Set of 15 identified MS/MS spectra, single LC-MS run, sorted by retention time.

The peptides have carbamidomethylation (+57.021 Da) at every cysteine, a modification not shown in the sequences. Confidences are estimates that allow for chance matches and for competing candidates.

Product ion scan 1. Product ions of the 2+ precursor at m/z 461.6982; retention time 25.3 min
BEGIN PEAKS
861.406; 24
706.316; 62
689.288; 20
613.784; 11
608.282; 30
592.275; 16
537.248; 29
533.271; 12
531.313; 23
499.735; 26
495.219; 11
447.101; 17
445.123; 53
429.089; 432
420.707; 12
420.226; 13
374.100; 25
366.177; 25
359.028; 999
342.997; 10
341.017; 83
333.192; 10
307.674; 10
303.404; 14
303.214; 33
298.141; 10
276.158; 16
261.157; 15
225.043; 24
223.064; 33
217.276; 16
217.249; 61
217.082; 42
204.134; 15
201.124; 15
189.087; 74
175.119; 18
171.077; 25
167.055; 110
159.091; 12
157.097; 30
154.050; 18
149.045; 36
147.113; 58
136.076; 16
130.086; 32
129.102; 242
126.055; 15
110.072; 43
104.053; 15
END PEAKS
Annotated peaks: y1 = 147.113, y2 = 333.192, y3 = 420.226, y5 = 592.275, y6 = 706.316, b2 = 217.082, y1-H2O = 129.102, y1-NH3 = 130.086, y6-NH3 = 689.288, a2 = 189.087, imm. W = 159.091
Candidate sequences:
* SENGDSWK (90%)
Elemental formula: C38H55N11O16
Theoretical neutral mass: 921.3828 Da
Residues the ladder does not order: S1-E2, G4-D5

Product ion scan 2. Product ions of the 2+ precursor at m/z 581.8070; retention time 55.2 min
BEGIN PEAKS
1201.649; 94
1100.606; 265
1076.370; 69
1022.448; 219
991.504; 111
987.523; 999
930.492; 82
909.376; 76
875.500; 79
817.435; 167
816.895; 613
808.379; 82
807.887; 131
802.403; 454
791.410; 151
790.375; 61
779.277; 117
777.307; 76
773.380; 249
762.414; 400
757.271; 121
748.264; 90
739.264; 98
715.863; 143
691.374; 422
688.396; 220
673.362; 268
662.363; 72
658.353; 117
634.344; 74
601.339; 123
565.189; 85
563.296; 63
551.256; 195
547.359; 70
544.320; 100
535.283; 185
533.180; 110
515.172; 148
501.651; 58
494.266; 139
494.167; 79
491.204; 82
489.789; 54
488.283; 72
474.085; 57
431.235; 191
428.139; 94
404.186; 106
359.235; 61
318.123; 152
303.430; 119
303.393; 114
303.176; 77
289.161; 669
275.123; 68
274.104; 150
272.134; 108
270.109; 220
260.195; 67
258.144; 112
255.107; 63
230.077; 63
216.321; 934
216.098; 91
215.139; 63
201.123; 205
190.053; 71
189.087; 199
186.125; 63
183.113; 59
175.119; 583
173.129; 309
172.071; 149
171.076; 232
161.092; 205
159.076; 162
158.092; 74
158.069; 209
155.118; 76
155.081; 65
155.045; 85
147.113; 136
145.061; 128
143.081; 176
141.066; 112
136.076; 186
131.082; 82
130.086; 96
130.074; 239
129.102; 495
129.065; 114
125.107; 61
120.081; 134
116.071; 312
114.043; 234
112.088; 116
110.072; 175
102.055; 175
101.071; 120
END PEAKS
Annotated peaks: y1 = 175.119, y5 = 535.283, y6 = 634.344, y7 = 691.374, y8 = 762.414, y9 = 875.500, b2 = 159.076, y1-NH3 = 158.092, y7-H2O = 673.362, y10-NH3 = 987.523, y10-NH3++ = 494.266, b2-H2O = 141.066, b3-H2O = 270.109, a2 = 131.082, internal GVT = 258.144, imm. E = 102.055, imm. R-NH3 = 112.088
Candidate sequences:
* GTELAGVTTTGR (99%)
Elemental formula: C47H83N15O19
Theoretical neutral mass: 1161.5990 Da
Residues the ladder does not order: G1-T2, T8-G11

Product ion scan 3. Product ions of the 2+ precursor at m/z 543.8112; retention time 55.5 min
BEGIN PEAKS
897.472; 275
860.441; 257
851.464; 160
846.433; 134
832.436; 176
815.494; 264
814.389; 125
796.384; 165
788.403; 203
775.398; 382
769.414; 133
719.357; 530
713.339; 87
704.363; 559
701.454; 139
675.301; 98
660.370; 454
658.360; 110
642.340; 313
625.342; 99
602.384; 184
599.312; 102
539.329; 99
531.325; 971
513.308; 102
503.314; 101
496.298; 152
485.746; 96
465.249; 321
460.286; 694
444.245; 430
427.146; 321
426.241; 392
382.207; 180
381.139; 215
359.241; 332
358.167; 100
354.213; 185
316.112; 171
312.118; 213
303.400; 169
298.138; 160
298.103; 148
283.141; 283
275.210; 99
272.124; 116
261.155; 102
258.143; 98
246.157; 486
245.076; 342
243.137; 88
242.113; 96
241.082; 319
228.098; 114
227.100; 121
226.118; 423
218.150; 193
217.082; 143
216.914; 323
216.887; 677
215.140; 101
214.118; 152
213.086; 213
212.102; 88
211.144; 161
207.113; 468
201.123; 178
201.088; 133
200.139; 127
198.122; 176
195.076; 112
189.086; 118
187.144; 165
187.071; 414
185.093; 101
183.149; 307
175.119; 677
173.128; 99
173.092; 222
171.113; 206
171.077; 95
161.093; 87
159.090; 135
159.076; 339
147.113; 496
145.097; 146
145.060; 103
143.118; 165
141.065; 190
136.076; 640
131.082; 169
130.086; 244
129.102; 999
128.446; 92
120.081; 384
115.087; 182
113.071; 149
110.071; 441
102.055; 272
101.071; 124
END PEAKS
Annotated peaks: y1 = 147.113, y2 = 275.210, y4 = 503.314, y5 = 602.384, y6 = 701.454, y7 = 815.494, b3 = 272.124, y1-H2O = 129.102, y1-NH3 = 130.086, a2 = 145.060
Candidate sequences:
* GDVNVVDLKK (90%)
Elemental formula: C47H83N13O16
Theoretical neutral mass: 1085.6081 Da
Residues the ladder does not order: G1-V3, D7-L8

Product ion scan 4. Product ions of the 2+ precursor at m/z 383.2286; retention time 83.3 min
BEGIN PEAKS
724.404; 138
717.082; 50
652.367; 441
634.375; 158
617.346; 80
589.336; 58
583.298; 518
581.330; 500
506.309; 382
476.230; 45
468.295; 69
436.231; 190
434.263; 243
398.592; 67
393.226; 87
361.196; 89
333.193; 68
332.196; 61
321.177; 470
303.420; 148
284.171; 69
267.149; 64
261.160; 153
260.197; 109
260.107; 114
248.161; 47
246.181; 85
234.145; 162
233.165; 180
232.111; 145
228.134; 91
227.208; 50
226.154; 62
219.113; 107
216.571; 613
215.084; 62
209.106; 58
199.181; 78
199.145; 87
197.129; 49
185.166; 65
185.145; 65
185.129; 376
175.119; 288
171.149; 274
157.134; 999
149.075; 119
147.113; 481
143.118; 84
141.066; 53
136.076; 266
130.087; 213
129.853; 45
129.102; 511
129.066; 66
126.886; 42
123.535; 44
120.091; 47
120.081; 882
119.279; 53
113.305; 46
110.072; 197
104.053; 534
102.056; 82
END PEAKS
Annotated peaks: y1 = 147.113, y2 = 234.145, y3 = 321.177, y4 = 434.263, y5 = 581.330, y6 = 652.367, b2 = 185.129, b3 = 332.196, y1-H2O = 129.102, y1-NH3 = 130.087, a2 = 157.134, imm. F = 120.081
Candidate sequences:
* LAFLSSK (99%)
Elemental formula: C36H60N8O10
Theoretical neutral mass: 764.4432 Da
Residues the ladder does not order: none

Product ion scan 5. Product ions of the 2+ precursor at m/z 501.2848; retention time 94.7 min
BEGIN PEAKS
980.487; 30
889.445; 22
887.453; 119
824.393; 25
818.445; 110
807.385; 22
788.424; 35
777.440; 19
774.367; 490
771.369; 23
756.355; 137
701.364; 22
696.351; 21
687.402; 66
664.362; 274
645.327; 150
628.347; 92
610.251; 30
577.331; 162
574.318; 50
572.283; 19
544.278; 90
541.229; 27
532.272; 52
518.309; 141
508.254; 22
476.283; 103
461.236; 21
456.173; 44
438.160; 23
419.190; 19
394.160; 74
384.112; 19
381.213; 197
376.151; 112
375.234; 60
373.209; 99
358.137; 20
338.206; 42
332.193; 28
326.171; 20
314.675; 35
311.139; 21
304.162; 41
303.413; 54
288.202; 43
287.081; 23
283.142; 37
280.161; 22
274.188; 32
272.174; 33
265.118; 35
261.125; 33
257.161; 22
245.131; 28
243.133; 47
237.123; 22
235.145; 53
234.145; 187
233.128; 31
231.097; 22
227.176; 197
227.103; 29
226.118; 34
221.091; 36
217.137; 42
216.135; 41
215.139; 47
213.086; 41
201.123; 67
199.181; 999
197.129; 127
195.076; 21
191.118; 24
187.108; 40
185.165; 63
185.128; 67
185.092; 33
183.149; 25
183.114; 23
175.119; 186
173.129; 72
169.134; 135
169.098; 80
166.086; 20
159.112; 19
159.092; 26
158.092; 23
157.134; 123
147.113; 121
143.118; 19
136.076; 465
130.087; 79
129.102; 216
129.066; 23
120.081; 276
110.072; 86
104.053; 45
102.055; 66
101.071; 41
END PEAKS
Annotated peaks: y1 = 175.119, y2 = 274.188, y3 = 375.234, y4 = 476.283, y5 = 577.331, y6 = 664.362, y7 = 777.440, b3 = 338.206, y1-NH3 = 158.092, y2-NH3 = 257.161, y5-H2O++ = 280.161, a2 = 197.129, imm. Q = 101.071
Candidate sequences:
* [Gln->pyro-Glu]-QILSTTTVR (90%)
Elemental formula: C43H76N12O15
Theoretical neutral mass: 1000.5553 Da
Residues the ladder does not order: Q1-I2
Looks chimeric with: LIETYFSK, charge 2, m/z 500.77; its peaks: y1 = 147.113, b2 = 227.176, y2 = 234.145, y3 = 381.213, y4 = 544.278, y5 = 645.327, y6 = 774.367, y7 = 887.453

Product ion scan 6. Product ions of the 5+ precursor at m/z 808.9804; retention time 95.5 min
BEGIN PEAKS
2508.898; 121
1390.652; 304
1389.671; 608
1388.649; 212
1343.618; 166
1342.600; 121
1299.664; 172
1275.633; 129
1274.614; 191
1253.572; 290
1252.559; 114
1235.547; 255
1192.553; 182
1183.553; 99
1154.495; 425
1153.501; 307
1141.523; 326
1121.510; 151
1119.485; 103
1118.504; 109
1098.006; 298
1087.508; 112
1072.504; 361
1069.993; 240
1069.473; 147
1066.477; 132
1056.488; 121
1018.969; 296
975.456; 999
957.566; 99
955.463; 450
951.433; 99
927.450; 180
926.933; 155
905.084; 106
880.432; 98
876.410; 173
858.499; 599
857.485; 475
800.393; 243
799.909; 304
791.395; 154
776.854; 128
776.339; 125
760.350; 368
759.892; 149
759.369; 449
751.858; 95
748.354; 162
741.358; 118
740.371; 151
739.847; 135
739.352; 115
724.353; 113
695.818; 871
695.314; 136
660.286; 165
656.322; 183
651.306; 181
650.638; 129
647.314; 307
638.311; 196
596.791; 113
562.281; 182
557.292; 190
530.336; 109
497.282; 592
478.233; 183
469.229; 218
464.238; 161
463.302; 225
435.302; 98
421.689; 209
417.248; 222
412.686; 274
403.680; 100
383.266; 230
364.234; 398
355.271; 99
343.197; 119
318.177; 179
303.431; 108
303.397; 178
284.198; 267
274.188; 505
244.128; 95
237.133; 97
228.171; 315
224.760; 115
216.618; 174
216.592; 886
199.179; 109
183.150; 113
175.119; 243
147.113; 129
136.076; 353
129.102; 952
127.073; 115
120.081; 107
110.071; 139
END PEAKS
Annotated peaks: y1 = 175.119, y14++ = 776.339, y16++ = 876.410, y17++ = 926.933, y18++ = 975.456, y18+++ = 650.638, y19++ = 1018.969, y21++ = 1098.006, y22++ = 1141.523, y37^5 = 760.350, b8++ = 421.689, b9 = 955.463, b9++ = 478.233, b11++ = 562.281, b13++ = 656.322, b15++ = 748.354, b17++ = 880.432, y23-NH3++ = 1183.553, b8-H2O++ = 412.686, b9-H2O++ = 469.229, b12-H2O = 1192.553, b12-H2O++ = 596.791, b13-H2O++ = 647.314, b14-H2O = 1390.652, b15-H2O++ = 739.352, b15-NH3++ = 739.847, imm. H = 110.071, imm. Y = 136.076
Candidate sequences:
* SRGEHSSTLPASTPSYTSGTSPTSLSSLEEDSDSSPSRR (90%)
Elemental formula: C163H262N50O70
Theoretical neutral mass: 4039.8479 Da
Residues the ladder does not order: S1-R2, G3-T8, P10-A11, S12-T13, P14-S15, Y16-T17, G19-T20, S24-L25, S26-R38
Looks chimeric with: VKDSDDVPMVLVGNK, charge 2, m/z 808.42; its peaks: y1 = 147.113, b2 = 228.171, y3 = 318.177, b3 = 343.197, y4 = 417.248, b6 = 660.286, y8 = 857.485

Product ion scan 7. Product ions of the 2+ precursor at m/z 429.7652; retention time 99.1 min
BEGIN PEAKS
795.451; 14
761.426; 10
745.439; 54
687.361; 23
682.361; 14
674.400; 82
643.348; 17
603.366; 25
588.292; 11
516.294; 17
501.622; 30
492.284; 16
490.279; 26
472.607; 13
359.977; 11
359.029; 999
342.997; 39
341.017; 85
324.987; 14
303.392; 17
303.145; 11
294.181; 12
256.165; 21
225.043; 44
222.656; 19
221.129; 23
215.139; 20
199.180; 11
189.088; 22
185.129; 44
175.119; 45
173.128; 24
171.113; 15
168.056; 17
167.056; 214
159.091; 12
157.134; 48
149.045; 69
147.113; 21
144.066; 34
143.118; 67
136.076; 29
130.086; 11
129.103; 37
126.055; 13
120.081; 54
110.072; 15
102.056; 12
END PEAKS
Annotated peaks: y1 = 175.119, y4 = 490.279, y5 = 603.366, y6 = 674.400, y7 = 745.439, b2 = 185.129, b3 = 256.165, a2 = 157.134
Candidate sequences:
* IAALMLAR (90%)
Elemental formula: C38H71N11O9S
Theoretical neutral mass: 857.5157 Da
Residues the ladder does not order: M5-A7

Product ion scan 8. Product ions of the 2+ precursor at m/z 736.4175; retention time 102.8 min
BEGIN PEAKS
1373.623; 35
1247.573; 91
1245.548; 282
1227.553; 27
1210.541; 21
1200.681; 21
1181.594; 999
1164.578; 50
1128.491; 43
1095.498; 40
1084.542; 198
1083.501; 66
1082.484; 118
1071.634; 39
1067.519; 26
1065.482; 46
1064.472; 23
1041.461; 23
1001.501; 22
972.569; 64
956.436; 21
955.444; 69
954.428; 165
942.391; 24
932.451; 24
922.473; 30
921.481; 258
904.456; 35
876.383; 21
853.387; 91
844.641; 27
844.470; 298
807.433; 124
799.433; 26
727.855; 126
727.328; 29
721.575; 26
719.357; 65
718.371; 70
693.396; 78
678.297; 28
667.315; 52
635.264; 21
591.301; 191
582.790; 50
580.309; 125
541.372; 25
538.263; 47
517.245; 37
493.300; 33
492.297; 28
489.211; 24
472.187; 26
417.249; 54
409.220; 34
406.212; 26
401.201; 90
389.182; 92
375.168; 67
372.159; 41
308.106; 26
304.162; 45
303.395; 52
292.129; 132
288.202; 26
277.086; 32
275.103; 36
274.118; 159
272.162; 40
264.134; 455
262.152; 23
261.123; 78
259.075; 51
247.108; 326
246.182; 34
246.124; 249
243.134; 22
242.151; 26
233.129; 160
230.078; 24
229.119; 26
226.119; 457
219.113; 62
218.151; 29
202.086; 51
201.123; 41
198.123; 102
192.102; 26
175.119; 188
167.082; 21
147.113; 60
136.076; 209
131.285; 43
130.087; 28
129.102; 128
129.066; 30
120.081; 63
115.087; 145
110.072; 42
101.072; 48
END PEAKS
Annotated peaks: y1 = 175.119, y7 = 844.470, y8 = 972.569, y9 = 1071.634, b3 = 272.162, b4 = 401.201, imm. F = 120.081
Candidate sequences:
* TGLEVKPFITNPR (90%)
Elemental formula: C67H110N18O19
Theoretical neutral mass: 1470.8195 Da
Residues the ladder does not order: T1-L3, P7-P12
Looks chimeric with: QYPYNNLYLER, charge 2, m/z 736.86; its peaks: b2 = 292.129, y2 = 304.162, b3 = 389.182, y3 = 417.249, y4 = 580.309, y5 = 693.396, y6 = 807.433, y7 = 921.481, y8 = 1084.542, y9 = 1181.594

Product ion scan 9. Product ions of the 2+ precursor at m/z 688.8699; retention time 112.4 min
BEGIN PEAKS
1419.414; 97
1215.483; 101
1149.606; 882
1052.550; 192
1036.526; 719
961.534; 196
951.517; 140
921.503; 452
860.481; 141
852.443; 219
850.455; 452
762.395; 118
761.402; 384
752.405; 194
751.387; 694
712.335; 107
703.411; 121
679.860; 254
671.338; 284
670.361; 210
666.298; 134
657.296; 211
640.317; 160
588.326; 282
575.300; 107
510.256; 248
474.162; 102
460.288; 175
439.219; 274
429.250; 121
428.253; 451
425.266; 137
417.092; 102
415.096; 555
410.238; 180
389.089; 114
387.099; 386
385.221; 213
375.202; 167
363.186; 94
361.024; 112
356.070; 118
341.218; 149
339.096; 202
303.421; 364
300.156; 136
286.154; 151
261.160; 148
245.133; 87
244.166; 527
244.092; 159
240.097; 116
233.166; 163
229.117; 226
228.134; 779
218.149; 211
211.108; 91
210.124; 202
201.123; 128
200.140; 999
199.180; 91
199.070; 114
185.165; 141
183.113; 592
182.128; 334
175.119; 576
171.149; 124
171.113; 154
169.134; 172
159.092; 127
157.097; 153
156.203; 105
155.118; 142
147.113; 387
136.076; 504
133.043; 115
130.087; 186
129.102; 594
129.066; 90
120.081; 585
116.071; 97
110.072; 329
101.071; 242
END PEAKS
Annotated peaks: y1 = 175.119, y3 = 425.266, y4 = 588.326, y5 = 751.387, y6 = 850.455, y7 = 921.503, y8 = 1036.526, y9 = 1149.606, y9++ = 575.300, b2 = 228.134, b3 = 341.218, b2-H2O = 210.124, b2-NH3 = 211.108, b4-NH3 = 439.219, b5-NH3 = 510.256, a1 = 101.071, a2 = 200.140, parent-H2O++ = 679.860, internal LDA = 300.156, imm. H = 110.072, imm. Y = 136.076
Candidate sequences:
* QVLDAVYYLHR (99%)
Elemental formula: C64H97N17O17
Theoretical neutral mass: 1375.7248 Da
Residues the ladder does not order: Q1-V2, L9-H10

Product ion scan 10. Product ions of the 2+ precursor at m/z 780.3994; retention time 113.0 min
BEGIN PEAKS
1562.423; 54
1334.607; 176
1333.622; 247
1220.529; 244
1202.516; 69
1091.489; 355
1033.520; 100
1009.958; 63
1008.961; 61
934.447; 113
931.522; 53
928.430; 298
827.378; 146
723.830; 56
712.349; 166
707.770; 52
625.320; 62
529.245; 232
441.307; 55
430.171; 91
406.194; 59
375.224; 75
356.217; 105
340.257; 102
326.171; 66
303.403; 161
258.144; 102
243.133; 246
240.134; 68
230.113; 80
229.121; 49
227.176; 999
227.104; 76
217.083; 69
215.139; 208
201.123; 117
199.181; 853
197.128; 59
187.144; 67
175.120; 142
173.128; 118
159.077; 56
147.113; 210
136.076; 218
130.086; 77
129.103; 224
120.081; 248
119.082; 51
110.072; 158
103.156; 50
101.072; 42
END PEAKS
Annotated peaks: y1 = 147.113, y3 = 375.224, y5 = 625.320, y6 = 712.349, y7 = 827.378, y8 = 928.430, y9 = 1091.489, y10 = 1220.529, y11 = 1333.622, b2 = 227.176, b3 = 340.257, y1-H2O = 129.103, y1-NH3 = 130.086, y2-H2O = 258.144, y10-H2O = 1202.516, a2 = 199.181, internal LE-CO = 215.139, internal TD = 217.083, internal LE = 243.133, internal LLE = 356.217, internal LEY = 406.194, imm. Y = 136.076
Candidate sequences:
* LLLEYTDSSYVEK (99%)
Elemental formula: C71H110N14O25
Theoretical neutral mass: 1558.7767 Da
Residues the ladder does not order: S9-Y10, V11-E12

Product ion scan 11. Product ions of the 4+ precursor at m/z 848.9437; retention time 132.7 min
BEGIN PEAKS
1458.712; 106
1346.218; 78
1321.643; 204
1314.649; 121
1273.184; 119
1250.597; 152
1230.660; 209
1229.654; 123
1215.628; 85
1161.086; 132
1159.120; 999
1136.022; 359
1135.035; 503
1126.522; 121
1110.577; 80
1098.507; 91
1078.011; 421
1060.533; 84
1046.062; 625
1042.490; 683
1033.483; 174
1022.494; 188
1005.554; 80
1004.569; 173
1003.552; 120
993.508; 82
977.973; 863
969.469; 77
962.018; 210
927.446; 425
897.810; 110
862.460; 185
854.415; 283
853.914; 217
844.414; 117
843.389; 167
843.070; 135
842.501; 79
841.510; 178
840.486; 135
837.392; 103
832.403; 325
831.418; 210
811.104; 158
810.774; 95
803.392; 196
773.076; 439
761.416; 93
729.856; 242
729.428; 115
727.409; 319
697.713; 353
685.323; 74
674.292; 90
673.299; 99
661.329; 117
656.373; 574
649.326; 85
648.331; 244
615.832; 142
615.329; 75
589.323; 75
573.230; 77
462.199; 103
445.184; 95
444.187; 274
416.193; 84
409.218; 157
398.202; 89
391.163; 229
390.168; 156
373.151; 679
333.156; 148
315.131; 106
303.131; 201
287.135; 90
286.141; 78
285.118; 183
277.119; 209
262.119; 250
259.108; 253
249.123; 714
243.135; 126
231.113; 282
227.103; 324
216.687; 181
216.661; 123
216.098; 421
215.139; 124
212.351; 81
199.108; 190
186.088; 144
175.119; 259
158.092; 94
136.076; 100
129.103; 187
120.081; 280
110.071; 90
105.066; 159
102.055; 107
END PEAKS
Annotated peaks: y1 = 175.119, y5 = 589.323, y17++ = 962.018, y19++ = 1046.062, y19+++ = 697.713, y20++ = 1110.577, y21++ = 1159.120, y21+++ = 773.076, y22+++ = 810.774, y24++ = 1346.218, y24+++ = 897.810, b2 = 216.098, b3 = 303.131, y1-NH3 = 158.092, b3-H2O = 285.118, b4-H2O = 398.202, b7-NH3 = 685.323, internal TNA = 287.135, internal NAF = 333.156, imm. E = 102.055, imm. F = 120.081, y22+++ M+1 = 811.104
Candidate sequences:
* SQSLTNAFNLPEPAPPRPSLSQDEVKAETIR (90%)
Elemental formula: C147H238N42O50
Theoretical neutral mass: 3391.7372 Da
Residues the ladder does not order: S1-Q2, L4-A7, F8-N9, P13-A14, P15-K26, A27-I30

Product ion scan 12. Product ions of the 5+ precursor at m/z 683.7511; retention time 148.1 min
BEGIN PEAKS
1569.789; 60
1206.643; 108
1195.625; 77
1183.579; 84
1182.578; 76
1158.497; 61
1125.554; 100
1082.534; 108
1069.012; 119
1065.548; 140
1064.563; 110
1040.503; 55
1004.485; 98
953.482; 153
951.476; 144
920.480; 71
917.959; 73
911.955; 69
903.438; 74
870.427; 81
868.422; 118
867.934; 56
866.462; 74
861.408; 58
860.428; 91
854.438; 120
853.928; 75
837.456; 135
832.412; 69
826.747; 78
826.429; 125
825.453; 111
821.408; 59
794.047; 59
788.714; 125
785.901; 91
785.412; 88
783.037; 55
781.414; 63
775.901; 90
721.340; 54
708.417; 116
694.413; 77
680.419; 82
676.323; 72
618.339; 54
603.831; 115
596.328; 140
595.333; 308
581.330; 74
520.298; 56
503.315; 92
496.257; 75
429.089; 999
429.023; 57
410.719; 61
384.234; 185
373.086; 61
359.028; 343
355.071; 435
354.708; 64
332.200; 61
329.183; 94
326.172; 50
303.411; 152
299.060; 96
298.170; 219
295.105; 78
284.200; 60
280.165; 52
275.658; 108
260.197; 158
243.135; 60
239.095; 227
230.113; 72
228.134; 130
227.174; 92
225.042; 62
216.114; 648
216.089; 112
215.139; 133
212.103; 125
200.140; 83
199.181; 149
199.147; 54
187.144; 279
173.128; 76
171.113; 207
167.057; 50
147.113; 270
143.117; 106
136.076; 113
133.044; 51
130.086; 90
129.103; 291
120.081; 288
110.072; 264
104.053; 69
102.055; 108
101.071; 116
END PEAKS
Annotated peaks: y1 = 147.113, y2 = 260.197, y5 = 581.330, y6 = 694.413, y7 = 825.453, y11 = 1206.643, y11++ = 603.831, y14 = 1569.789, y14++ = 785.412, y15++ = 853.928, y17++ = 1004.485, y18++ = 1069.012, y19++ = 1125.554, y20++ = 1182.578, y20+++ = 788.714, y21+++ = 826.429, b3 = 384.234, b5 = 595.333, b5++ = 298.170, b6 = 708.417, b6++ = 354.708, b7 = 837.456, y1-H2O = 129.103, y1-NH3 = 130.086, b7-NH3++ = 410.719, b8-H2O = 920.480, a6 = 680.419, parent++++ = 854.438, internal TIN = 329.183, imm. Q = 101.071, imm. E = 102.055, imm. M = 104.053, imm. H = 110.072, imm. Y = 136.076
Candidate sequences:
* VRQPNLETINLEWDHPEHPNGIMIGYTLK (99%)
Elemental formula: C153H236N42O45S
Theoretical neutral mass: 3413.7190 Da
Residues the ladder does not order: V1-Q3, P4-N5, W13-D14, P16-H18, P19-I22, G25-T27

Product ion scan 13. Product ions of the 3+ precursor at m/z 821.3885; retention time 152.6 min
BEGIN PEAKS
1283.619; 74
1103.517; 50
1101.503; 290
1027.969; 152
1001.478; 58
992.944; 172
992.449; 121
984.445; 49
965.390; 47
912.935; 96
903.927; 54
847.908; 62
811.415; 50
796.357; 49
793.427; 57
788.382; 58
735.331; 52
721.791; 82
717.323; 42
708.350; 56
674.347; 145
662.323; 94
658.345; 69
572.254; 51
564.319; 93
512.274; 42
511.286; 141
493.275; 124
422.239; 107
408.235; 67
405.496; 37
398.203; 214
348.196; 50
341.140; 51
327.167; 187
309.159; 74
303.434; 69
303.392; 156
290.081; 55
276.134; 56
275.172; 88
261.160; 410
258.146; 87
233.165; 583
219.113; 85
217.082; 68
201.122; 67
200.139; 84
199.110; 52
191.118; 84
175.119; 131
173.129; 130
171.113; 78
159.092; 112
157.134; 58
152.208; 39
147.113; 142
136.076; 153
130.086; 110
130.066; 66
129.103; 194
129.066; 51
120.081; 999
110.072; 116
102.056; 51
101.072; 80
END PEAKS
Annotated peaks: y1 = 147.113, y2 = 275.172, y3 = 422.239, y4 = 493.275, y5 = 564.319, y14++ = 847.908, y16++ = 992.449, y17++ = 1027.969, y18++ = 1101.503, b2 = 261.160, b3 = 408.235, y1-H2O = 129.103, y1-NH3 = 130.086, y2-NH3 = 258.146, y13-H2O++ = 788.382, y15-NH3++ = 903.927, a2 = 233.165, internal VA = 171.113, internal FA-CO = 191.118, internal ES = 217.082, internal FA = 219.113, internal FQ = 276.134, internal CE = 290.081, imm. Q = 101.072, imm. E = 102.056, imm. F = 120.081, imm. W = 159.092, y16++ M+1 = 992.944
Candidate sequences:
* FLFACETESDQREWVAAFQK (90%)
Elemental formula: C111H160N28O34S
Theoretical neutral mass: 2461.1372 Da
Residues the ladder does not order: F1-L2, C5-E6, T7-V15

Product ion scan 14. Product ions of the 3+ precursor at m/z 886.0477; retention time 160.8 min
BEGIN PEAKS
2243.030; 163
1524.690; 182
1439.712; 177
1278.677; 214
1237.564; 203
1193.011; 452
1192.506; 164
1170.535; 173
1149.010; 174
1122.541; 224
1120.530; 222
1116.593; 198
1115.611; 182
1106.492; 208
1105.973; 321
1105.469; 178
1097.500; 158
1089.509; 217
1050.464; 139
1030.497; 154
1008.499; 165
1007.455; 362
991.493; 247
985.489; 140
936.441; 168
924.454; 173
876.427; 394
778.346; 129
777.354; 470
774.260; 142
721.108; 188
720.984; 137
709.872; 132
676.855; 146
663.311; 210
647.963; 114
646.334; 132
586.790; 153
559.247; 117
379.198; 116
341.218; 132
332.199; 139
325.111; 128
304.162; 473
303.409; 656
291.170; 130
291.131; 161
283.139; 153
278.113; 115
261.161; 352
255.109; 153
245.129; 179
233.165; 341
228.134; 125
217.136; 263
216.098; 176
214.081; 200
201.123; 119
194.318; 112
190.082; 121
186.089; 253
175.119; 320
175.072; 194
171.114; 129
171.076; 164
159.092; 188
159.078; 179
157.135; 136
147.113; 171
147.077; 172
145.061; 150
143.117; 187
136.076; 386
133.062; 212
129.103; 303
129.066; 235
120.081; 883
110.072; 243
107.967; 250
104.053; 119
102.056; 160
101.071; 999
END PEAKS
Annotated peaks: y1 = 175.119, y2 = 304.162, y5 = 663.311, y6 = 777.354, y7 = 876.427, y8 = 1007.455, y9 = 1120.530, y12 = 1524.690, y19++ = 1105.469, y20++ = 1149.010, y21++ = 1192.506, b2 = 145.061, b3-H2O = 255.109, a3 = 245.129, imm. Q = 101.071, imm. E = 102.056, imm. M = 104.053, imm. H = 110.072, imm. F = 120.081, y19++ M+1 = 1105.973, y21++ M+1 = 1193.011
Candidate sequences:
* GSQSSGSDSDSHFEQLMVNMLDER (99%)
Elemental formula: C106H166N32O44S2
Theoretical neutral mass: 2655.1177 Da
Residues the ladder does not order: G1-S2, G6-H12, F13-Q15, M20-D22

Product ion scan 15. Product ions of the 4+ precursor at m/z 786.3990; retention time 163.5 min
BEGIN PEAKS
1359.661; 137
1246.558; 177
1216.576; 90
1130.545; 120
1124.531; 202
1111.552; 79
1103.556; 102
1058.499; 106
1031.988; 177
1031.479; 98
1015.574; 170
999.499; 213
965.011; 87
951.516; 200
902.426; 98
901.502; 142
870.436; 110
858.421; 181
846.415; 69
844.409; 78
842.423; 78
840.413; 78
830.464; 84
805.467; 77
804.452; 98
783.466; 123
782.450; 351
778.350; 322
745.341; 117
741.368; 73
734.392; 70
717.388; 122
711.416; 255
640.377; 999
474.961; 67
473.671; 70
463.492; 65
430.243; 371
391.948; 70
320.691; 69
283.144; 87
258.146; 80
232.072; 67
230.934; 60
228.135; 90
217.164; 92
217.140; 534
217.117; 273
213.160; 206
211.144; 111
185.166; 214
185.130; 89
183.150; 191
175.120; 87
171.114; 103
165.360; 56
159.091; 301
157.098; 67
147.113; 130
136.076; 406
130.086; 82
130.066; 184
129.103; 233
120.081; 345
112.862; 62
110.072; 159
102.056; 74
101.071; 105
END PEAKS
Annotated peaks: y1 = 175.120, y4 = 430.243, y6 = 640.377, y6++ = 320.691, y7 = 711.416, y8 = 782.450, y18++ = 999.499, b6 = 745.341, b7 = 858.421, b17++ = 1031.479, b18++ = 1124.531, b20++ = 1216.576, b7-H2O = 840.413, a1 = 102.056, imm. H = 110.072, imm. Y = 136.076, imm. W = 159.091, b17++ M+1 = 1031.988
Candidate sequences:
* EHNNHLIWTYDAPHLGYWIAAPLPGTR (90%)
Elemental formula: C147H208N40O38
Theoretical neutral mass: 3141.5573 Da
Residues the ladder does not order: E1-L6, W8-T9, Y10-Y17, P22-L23, P24-T26

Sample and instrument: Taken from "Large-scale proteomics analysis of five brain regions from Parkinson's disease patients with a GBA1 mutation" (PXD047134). Sample from Homo sapiens. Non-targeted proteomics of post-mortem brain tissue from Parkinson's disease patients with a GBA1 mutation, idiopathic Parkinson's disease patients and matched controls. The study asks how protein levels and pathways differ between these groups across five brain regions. Tissue lysed in 5% SDS, S-Trap digestion with trypsin, nanoUPLC C18 (T3 HSS) 150 min gradient, Q Exactive HFX, data-dependent acquisition Top20. Experimental condition: material: brain tissue; clinical group: idiopathic Parkinson's disease. The digest was prepared with trypsin. Fragmented by HCD.